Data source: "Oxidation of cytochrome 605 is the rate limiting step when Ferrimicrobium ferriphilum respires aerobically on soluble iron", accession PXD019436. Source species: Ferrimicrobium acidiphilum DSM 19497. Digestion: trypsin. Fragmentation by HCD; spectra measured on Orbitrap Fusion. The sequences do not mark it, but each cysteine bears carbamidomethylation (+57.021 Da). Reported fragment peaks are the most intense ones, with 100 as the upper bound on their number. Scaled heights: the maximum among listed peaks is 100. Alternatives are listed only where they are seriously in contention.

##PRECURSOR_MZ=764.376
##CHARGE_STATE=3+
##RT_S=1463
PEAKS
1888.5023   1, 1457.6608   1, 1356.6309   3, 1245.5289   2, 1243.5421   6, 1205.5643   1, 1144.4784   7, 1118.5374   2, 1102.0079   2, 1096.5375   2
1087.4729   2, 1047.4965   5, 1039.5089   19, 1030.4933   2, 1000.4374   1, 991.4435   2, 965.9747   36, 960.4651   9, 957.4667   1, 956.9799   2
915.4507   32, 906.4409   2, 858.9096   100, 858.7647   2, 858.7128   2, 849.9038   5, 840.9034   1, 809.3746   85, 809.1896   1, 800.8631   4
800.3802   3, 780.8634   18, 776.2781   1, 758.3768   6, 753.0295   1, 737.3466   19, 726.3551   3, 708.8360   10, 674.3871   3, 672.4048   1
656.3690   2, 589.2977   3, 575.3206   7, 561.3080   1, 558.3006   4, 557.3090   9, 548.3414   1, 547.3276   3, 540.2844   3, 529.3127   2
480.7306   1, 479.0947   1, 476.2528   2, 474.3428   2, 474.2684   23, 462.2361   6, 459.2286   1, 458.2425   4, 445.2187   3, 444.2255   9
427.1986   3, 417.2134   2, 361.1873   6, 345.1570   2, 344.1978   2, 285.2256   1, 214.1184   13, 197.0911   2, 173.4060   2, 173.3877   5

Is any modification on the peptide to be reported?
No reportable modification.

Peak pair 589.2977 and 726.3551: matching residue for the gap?
Subtraction gives 137.0574, which matches the residue mass of histidine (H) (137.0589).

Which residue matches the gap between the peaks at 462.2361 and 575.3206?
Subtraction gives 113.0845, which matches the residue mass of leucine or isoleucine (L/I) (113.0841).

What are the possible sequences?
VNFTIVGSGPNSASPHHDPTTR
P(correct): 99%

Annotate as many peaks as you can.
474.2684 = y4 | 589.2977 = y5 +D | 726.3551 = y6 +H | 960.4651 = y8 +PH | 1047.4965 = y9 +S | 1118.5374 = y10 +A | 1205.5643 = y11 +S | 708.8360 = y13++ +PN | 737.3466 = y14++ +G | 780.8634 = y15++ +S | 809.3746 = y16++ +G | 858.9096 = y17++ +V | 915.4507 = y18++ +I | 965.9747 = y19++ +T | 1039.5089 = y20++ +F | 1096.5375 = y21++ +N | 214.1184 = b2 +VN | 361.1873 = b3 +F | 462.2361 = b4 +T | 575.3206 = b5 +I | 674.3871 = b6 +V | 800.8631 = y16-NH3++ | 849.9038 = y17-H2O++ | 906.4409 = y18-H2O++ | 957.4667 = y19-NH3++ | 197.0911 = b2-NH3 | 444.2255 = b4-H2O | 557.3090 = b5-H2O | 547.3276 = a5 | 758.3768 = prec-H2O+++ | 476.2528 = int NFTI

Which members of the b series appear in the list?
b2, b3, b4, b5 and b6.